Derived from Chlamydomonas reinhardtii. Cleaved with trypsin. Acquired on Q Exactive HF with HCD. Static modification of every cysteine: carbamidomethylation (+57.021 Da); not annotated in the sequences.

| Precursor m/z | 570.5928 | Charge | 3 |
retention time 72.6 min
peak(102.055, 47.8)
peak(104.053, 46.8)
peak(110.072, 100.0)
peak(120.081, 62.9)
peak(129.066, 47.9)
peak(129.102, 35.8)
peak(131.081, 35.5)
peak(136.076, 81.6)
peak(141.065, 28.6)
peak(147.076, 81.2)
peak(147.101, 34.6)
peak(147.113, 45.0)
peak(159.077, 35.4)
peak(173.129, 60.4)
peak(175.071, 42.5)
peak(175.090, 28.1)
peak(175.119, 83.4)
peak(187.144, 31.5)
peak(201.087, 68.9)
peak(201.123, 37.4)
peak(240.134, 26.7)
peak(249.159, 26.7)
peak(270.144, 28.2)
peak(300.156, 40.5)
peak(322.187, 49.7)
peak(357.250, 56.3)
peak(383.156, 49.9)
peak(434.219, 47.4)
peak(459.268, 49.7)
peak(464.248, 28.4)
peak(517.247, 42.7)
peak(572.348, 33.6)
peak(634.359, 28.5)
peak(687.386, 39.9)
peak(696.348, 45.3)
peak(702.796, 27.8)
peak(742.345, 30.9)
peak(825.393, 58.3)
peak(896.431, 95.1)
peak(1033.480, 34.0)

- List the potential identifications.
  SSLEEMHAEYVGAMR
Assignment confidence: near certain

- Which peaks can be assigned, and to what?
  imm H	110.072
y8	896.431
y1	175.119
imm Y	136.076
a2	147.076
internal-AE	201.087
internal-SL-CO	173.129
y7	825.393
internal-GA	129.066
imm E	102.055
y4	434.219
imm M	104.053
y6	696.348
y9++	517.247
b2	175.071
internal-SL	201.123
y9	1033.480
b3-H2O	270.144

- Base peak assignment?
  m/z 110.072 is identified as imm H, representing the immonium ion of histidine.